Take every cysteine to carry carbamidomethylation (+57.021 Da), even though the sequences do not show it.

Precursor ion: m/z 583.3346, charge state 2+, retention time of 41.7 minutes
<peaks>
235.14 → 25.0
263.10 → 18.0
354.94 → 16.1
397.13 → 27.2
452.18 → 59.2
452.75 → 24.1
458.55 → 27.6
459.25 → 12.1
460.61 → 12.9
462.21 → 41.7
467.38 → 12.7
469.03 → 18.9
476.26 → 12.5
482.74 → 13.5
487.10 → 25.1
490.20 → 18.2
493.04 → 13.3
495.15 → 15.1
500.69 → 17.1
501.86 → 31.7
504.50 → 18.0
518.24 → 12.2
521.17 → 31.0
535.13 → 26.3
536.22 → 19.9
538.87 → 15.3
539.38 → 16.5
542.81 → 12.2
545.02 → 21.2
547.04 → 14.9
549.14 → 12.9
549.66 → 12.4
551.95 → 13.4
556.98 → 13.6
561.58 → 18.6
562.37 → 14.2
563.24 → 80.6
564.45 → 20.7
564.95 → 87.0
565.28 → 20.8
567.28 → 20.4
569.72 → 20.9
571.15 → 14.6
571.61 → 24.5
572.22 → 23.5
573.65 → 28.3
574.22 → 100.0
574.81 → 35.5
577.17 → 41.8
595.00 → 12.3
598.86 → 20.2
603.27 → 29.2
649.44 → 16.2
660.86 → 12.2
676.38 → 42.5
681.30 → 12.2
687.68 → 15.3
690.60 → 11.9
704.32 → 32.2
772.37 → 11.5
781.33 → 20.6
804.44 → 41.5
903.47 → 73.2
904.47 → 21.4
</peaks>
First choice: YVVQITPAFK, firm, 99%
Theoretical neutral mass: 1164.6543 Da
Bond coverage: 6 of 9
Labelled peaks:
235.14	a2
263.10	b2
452.18	y8²⁺
462.21	y4
490.20	b4
501.86	y9²⁺
563.24	y5
574.22	precursor-H2O²⁺
603.27	b5
676.38	y6
704.32	b6
804.44	y7
903.47	y8
904.47	y8 iso1

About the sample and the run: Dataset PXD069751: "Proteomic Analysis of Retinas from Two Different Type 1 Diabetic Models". Sample: Mus musculus. The peptides come from proteins digested with trypsin. The spectra come from Orbitrap Eclipse, and fragmentation was by CID. The fragment scans are low resolution (about ±0.5 m/z).